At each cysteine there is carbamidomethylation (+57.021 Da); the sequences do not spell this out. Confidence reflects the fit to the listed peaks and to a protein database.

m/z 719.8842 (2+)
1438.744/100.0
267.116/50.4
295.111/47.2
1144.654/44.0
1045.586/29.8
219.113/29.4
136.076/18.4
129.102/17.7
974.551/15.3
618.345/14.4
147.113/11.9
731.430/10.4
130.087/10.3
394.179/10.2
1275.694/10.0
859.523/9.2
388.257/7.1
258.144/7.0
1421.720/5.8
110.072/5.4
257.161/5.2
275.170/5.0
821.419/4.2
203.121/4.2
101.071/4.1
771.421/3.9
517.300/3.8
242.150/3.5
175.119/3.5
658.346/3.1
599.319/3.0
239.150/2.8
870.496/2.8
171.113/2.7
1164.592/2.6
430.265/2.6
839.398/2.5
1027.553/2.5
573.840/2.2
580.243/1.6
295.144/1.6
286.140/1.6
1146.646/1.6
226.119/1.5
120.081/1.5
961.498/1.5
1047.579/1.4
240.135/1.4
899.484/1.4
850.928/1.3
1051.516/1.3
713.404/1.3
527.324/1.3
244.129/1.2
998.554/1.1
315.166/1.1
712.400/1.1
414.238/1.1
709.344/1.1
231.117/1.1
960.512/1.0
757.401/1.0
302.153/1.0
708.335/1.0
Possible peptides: {"YMVADKITELQK": "firm"}
Elemental formula: C64H107N15O20S | Theoretical neutral mass: 1437.7538 Da | Organism: Nematostella vectensis
Fragment ions: y1 at 147.11 | y2 at 275.17 | y3 at 388.26 | y4 at 517.30 | y5 at 618.35 | y6 at 731.43 | y7 at 859.52 | y7^2+ at 430.27 | y8 at 974.55 | y9 at 1045.59 | y10 at 1144.65 | y11 at 1275.69 | b2 at 295.11 | b3 at 394.18 | b5 at 580.24 | b6 at 708.34 | b7 at 821.42 | b9 at 1051.52 | b10 at 1164.59 | y1-18 at 129.10 | y1-17 at 130.09 | y2-18 at 257.16 | y2-17 at 258.14 | a2 at 267.12 | int VA at 171.11 | int MV-28 at 203.12 | int MV at 231.12 | int LQ at 242.15 | int DK at 244.13 | int VAD at 286.14 | int MVA at 302.15 | int ADK at 315.17 | immonium Q at 101.07 | immonium Y at 136.08

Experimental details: The sample comes from Nematostella vectensis. Digestion of the proteins employed trypsin. Acquisition instrument: Q Exactive. The peak lists were processed by MaxQuant, which moves fragments of known charge to their 1+ m/z.